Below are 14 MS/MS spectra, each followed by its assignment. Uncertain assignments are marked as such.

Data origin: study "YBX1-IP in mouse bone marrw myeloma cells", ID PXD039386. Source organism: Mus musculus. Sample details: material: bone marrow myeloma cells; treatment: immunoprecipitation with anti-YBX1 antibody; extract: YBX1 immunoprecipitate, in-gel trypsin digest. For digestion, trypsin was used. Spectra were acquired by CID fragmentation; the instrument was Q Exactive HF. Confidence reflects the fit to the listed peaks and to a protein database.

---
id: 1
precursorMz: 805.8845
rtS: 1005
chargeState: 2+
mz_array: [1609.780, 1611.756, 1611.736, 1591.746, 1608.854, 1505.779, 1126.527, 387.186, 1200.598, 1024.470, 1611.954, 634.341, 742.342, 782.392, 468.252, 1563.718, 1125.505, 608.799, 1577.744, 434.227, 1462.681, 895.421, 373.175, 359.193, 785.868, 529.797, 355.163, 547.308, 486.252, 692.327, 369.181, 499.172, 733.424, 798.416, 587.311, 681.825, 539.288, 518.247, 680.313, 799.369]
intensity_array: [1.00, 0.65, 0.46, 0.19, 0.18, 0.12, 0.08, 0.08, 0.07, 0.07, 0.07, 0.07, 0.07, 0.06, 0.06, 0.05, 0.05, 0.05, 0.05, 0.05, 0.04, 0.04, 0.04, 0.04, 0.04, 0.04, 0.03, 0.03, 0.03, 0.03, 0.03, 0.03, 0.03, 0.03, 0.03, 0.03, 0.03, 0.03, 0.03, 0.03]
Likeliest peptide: IN(deam)GTVTENM(ox)SLTDAK
Chance of being right: 85%
Alternatives: none of these (confidence 15%)
Chemical formula: C65H111N17O28S; Mass error: +2.4 ppm
Peak labels: y4+ = 434.227; y5+ = 547.308; y6+ = 634.341; y8+ = 895.421; y9+ = 1024.470; y10+ = 1125.505; b4+ = 387.186; b5+ = 486.252; b6+ = 587.311; b4-H2O+ = 369.181; b5-H2O+ = 468.252; a4+ = 359.193

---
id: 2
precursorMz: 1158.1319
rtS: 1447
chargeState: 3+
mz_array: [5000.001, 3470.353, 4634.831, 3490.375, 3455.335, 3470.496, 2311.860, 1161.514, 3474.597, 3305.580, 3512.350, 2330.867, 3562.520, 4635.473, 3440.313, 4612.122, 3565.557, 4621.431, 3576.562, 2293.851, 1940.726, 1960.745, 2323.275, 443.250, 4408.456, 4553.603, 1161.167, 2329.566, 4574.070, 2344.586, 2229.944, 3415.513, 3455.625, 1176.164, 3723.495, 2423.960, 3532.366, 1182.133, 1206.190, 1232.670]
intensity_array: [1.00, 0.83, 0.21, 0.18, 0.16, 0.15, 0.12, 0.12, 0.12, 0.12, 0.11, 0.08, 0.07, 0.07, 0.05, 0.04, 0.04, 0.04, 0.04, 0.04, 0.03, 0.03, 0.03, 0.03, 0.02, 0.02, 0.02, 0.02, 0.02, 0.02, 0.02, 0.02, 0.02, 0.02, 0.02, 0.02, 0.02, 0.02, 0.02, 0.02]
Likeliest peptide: unassigned

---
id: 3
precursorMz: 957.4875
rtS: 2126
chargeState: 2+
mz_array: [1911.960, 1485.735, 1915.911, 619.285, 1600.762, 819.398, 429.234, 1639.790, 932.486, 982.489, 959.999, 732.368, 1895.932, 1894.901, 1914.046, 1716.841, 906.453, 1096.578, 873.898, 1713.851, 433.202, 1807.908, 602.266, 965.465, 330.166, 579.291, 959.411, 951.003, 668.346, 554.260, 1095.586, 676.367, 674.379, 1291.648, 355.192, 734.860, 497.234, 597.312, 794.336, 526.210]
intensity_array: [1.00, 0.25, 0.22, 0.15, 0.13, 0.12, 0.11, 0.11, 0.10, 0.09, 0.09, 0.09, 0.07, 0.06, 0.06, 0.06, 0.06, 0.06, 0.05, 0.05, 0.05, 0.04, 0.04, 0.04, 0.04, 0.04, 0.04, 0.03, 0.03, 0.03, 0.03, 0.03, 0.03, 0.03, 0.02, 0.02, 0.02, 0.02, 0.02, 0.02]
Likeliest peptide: VTIDPENNVISIWNN(deam)GK
Chance of being right: 90%
Alternatives: VTIDPENNVISIWN(deam)NGK (confidence 10%)
The peaks do not settle the modification site.
Chemical formula: C84H132N22O29; Mass error: +3.9 ppm
Peak labels for the leading candidate: y4+ = 433.202; y5+ = 619.285; y6+ = 732.368; y7+ = 819.398; y8+ = 932.486; y13+ = 1485.735; y14+ = 1600.762; y15+ = 1713.851; b4+ = 429.234; b9+ = 982.489; b10+ = 1095.586; y5-NH3+ = 602.266; y13-NH3++ = 734.860; b9-NH3+ = 965.465; int TID = 330.166; int PENNV = 554.260

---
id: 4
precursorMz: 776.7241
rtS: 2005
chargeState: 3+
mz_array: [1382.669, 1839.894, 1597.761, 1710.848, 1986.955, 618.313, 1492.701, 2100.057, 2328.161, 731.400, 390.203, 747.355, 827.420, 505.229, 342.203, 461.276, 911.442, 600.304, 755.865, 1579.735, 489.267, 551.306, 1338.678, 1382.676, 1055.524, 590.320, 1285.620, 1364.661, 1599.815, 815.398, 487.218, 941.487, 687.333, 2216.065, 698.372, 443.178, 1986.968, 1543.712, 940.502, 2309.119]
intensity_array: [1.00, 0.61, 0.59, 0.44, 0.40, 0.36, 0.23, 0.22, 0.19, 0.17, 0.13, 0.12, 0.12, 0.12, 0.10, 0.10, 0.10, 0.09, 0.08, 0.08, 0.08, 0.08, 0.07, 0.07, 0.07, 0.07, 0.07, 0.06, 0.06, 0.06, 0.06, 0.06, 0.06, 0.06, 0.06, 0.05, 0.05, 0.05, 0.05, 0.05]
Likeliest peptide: LDLFEISQPTEDLEVHGVMR
Chance of being right: 75%
Alternatives: none of these (confidence 25%)
Peak labels: y6+ = 698.372; y7+ = 827.420; y8+ = 940.502; y9+ = 1055.524; y11+ = 1285.620; y12+ = 1382.676; y13++ = 755.865; y14+ = 1597.761; y15+ = 1710.848; y16+ = 1839.894; y17+ = 1986.955; y18+ = 2100.057; b3+ = 342.203; b4+ = 489.267; b5+ = 618.313; b6+ = 731.400; y12-H2O+ = 1364.661; y13-NH3++ = 747.355; y14-H2O+ = 1579.735; y16-H2O++ = 911.442; b5-H2O+ = 600.304; a4+ = 461.276; a5+ = 590.320; precursor+ = 2328.161; int LFE = 390.203; int PTED = 443.178; int DLFE = 505.229

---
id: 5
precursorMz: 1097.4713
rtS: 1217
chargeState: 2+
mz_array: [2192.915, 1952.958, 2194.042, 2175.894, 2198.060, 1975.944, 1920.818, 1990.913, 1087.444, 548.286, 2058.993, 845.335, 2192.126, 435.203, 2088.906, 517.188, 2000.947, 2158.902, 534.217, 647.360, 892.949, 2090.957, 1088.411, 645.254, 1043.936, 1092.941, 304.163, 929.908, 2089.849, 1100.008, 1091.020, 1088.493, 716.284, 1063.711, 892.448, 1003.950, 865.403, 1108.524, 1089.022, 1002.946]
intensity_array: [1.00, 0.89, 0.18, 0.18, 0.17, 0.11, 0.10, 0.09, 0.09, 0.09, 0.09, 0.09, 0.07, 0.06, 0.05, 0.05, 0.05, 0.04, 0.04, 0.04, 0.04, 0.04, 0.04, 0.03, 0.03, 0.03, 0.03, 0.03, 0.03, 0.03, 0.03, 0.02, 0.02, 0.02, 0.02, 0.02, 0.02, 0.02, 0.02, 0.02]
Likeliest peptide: (cam)-SEQDQAENEGEDSAVLMER
Chance of being right: 35%
Alternatives: none of these (confidence 65%)
Peak labels: y2+ = 304.163; y3+ = 435.203; y4+ = 548.286; y5+ = 647.360; y17+ = 1920.818; b4+ = 517.188; b5+ = 645.254; b6+ = 716.284; b7+ = 845.335; b9+ = 1088.411; y10-H2O+ = 1088.493

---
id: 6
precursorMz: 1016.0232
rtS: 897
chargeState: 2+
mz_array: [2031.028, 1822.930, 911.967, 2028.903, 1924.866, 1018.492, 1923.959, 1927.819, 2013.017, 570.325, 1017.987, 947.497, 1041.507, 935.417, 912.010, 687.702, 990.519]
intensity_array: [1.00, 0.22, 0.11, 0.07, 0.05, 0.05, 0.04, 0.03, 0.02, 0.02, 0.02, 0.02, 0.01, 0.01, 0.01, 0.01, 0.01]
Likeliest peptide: HAPPPAAVN(deam)GQPPPEPSAPAK
Chance of being right: 45%
Alternatives: none of these (confidence 55%)
Peak labels: y6+ = 570.325; y10+ = 990.519; y19+ = 1822.930; y19++ = 911.967; y20++ = 947.497; b11+ = 1041.507; precursor+ = 2031.028

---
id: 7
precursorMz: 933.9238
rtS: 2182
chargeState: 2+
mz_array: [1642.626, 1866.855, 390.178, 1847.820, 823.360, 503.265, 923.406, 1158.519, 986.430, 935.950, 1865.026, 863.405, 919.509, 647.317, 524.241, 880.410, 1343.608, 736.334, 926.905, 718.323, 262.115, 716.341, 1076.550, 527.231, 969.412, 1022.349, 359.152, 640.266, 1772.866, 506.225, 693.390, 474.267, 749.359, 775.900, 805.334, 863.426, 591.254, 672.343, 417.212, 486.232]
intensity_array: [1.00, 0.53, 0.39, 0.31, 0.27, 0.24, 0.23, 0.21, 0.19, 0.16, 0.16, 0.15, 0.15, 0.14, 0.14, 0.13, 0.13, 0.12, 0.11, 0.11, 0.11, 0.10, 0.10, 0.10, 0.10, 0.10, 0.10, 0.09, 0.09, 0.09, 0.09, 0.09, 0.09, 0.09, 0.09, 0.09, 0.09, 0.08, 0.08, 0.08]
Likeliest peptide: NFQLGSSFYNGQQETF
Chance of being right: 99%
Chemical formula: C84H115N21O28; Mass error: +5.9 ppm
Peak labels: y4+ = 524.241; y7+ = 823.360; y8+ = 986.430; b2+ = 262.115; b3+ = 390.178; b4+ = 503.265; b6+ = 647.317; b10+ = 1158.519; b12+ = 1343.608; y4-H2O+ = 506.225; y7-H2O+ = 805.334; y8-NH3+ = 969.412; b4-NH3+ = 486.232; b7-H2O+ = 716.341; b8-H2O+ = 863.405

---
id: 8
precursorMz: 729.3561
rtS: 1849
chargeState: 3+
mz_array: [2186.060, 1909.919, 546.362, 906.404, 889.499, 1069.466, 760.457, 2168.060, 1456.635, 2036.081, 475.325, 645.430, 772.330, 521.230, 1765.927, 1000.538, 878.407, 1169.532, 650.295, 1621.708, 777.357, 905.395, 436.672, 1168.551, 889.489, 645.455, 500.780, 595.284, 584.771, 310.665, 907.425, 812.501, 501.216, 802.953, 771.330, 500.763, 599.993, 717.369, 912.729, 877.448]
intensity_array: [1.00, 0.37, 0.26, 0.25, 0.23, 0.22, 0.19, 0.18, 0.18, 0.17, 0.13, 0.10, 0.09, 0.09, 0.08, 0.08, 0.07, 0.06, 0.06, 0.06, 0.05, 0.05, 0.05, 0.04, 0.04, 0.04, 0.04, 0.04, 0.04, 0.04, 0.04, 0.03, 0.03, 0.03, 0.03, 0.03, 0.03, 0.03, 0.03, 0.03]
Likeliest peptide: YLSHFEEYVEEDVASLKK
Chance of being right: 99%
Chemical formula: C100H148N22O33; Mass error: -5.2 ppm
Peak labels: y4+ = 475.325; y5+ = 546.362; y6+ = 645.430; y7+ = 760.457; y8+ = 889.499; y16+ = 1909.919; b6+ = 777.357; b7+ = 906.404; b8+ = 1069.466; b9++ = 584.771; b12++ = 771.330; y9-H2O+ = 1000.538; a7+ = 878.407; precursor+ = 2186.060

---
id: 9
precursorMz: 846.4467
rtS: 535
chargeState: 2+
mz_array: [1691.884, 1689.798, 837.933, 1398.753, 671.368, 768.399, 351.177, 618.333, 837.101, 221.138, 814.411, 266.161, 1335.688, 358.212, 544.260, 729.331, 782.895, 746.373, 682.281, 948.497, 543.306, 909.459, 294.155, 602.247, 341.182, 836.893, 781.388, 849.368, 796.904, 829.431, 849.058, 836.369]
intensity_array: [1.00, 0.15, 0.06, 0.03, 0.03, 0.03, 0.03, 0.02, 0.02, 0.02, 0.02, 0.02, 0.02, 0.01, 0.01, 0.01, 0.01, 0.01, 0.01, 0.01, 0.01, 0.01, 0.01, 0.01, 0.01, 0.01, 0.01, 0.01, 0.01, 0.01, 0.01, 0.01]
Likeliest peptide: (cam)-VHGPGIQSGTTNKPNK
Chance of being right: 35%
Alternatives: none of these (confidence 65%)
Peak labels: y3+ = 358.212; y13++ = 671.368; y14+ = 1398.753; y15++ = 768.399; b2+ = 294.155; b3+ = 351.177; b6+ = 618.333; y3-NH3+ = 341.182; a2+ = 266.161; precursor-NH3++ = 837.933; precursor+ = 1691.884

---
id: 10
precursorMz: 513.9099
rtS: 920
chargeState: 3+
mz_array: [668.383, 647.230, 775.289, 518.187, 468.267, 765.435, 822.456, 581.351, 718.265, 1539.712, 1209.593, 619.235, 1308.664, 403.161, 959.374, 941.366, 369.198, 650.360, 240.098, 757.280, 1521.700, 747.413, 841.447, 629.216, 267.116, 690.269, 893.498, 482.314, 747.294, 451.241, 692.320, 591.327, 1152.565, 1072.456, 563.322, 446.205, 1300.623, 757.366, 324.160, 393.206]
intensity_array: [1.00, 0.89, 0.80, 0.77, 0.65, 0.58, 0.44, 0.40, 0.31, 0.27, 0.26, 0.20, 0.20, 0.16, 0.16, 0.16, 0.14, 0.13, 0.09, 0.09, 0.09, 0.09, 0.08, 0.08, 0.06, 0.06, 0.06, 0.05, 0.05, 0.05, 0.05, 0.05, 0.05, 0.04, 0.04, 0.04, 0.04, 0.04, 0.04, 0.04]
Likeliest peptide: TWDDEQLFQTTR
Chance of being right: 55%
Alternatives: none of these (confidence 45%)
Peak labels: b3+ = 403.161; b4+ = 518.187; b5+ = 647.230; b6+ = 775.289; y6-H2O+ = 747.413; b5-H2O+ = 629.216; b6-H2O+ = 757.280; a5+ = 619.235; a6+ = 747.294; precursor+ = 1539.712

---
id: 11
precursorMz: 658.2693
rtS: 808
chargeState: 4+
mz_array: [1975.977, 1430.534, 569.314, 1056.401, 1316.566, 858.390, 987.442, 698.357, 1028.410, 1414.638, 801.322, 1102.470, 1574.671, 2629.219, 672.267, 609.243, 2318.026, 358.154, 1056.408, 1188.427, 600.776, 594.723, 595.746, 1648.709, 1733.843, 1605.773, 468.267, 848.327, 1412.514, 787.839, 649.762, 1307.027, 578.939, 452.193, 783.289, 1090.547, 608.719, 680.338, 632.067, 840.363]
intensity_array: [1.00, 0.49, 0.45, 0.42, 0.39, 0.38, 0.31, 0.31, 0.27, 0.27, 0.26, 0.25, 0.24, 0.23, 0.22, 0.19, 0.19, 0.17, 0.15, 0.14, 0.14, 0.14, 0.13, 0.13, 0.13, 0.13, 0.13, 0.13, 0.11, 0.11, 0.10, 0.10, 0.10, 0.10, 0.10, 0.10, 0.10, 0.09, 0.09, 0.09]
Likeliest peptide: GYHANEEGS(-h2o)EC(cam)VDVNEC(cam)ETGVHR
Chance of being right: 50%
Alternatives: GYHANEEGSE(-h2o)C(cam)VDVNEC(cam)ETGVHR (confidence 35%); none of these (confidence 15%)
The peaks do not settle the modification site.
Peak labels for the leading candidate: y4+ = 468.267; y5+ = 569.314; y6+ = 698.357; y7+ = 858.390; y8+ = 987.442; y10++ = 600.776; y12+ = 1414.638; y13+ = 1574.671; y13++ = 787.839; b3+ = 358.154; b6+ = 672.267; b7+ = 801.322; b10+ = 1056.401; b11++ = 608.719; b13+ = 1430.534; y6-H2O+ = 680.338; b13-H2O+ = 1412.514; a10+ = 1028.410

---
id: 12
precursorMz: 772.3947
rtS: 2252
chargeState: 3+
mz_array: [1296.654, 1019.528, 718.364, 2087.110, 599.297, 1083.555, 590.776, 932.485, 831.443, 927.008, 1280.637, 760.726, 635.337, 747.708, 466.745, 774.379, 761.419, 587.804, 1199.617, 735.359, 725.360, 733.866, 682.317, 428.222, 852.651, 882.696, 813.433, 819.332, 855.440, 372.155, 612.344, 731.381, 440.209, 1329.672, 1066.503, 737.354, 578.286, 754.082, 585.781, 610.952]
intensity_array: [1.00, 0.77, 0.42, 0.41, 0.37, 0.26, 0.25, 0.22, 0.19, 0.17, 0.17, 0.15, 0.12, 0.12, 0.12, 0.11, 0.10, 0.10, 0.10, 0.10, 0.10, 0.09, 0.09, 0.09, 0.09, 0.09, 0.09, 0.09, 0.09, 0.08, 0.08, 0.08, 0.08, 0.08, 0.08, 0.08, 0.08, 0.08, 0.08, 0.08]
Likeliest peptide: ANK(cam)LQNELDNVSTLLEEAEK
Chance of being right: 20%
Alternatives: (cam)-ANKLQNELDNVSTLLEEAEK (confidence 15%); none of these (confidence 65%)
The peaks do not settle the modification site.
Peak labels for the leading candidate: y6+ = 718.364; y7+ = 831.443; y8+ = 932.485; y8++ = 466.745; y9+ = 1019.528; b5+ = 612.344; b7+ = 855.440; b7++ = 428.222; b9+ = 1083.555; b10++ = 599.297; b11+ = 1296.654; y7-H2O+ = 813.433; y12-H2O+ = 1329.672; b9-NH3+ = 1066.503; b10-NH3++ = 590.776; b13-H2O++ = 733.866

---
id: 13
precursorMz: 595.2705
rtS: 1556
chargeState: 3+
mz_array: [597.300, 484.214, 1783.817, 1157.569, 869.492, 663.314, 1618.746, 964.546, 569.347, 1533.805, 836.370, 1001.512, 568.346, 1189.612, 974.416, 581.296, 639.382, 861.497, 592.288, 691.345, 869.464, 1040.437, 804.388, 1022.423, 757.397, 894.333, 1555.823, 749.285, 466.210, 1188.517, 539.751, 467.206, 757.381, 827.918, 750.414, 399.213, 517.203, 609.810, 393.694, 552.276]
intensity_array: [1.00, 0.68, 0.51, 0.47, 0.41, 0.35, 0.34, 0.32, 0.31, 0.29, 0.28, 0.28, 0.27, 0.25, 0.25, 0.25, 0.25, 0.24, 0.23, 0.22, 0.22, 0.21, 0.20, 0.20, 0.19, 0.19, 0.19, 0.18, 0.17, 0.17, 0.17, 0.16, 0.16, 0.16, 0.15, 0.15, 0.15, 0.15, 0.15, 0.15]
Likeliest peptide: (cam)-HTTSIFDDFSHYEK
Chance of being right: 35%
Alternatives: none of these (confidence 65%)
Peak labels: y5+ = 663.314; y8+ = 1040.437; b4+ = 484.214; b5+ = 597.300; b8+ = 974.416; y8-H2O+ = 1022.423; b4-H2O+ = 466.210; int SHYE = 517.203

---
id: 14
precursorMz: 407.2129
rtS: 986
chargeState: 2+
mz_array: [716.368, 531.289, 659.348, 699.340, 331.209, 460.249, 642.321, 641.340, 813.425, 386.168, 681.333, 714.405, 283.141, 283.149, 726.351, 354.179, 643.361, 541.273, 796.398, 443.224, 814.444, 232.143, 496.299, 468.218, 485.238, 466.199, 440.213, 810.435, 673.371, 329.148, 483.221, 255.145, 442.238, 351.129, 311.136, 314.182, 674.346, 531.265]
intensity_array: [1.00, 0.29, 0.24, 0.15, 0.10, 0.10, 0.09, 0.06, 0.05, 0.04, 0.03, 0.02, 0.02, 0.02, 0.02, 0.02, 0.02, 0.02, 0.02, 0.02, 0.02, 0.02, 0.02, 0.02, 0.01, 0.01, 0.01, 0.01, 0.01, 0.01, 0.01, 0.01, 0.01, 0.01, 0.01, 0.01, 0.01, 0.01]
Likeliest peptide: PGQAEVGR
Chance of being right: 99%
Chemical formula: C33H56N12O12; Mass error: -3.5 ppm
Peak labels: y2+ = 232.143; y3+ = 331.209; y4+ = 460.249; y5+ = 531.289; y6+ = 659.348; y7+ = 716.368; b3+ = 283.141; b4+ = 354.179; b5+ = 483.221; y3-NH3+ = 314.182; y4-H2O+ = 442.238; y4-NH3+ = 443.224; y6-H2O+ = 641.340; y6-NH3+ = 642.321; y7-NH3+ = 699.340; b5-NH3+ = 466.199; a3+ = 255.145; precursor+ = 813.425; int QAE-H2O = 311.136; int QAE = 329.148; int GQAE = 386.168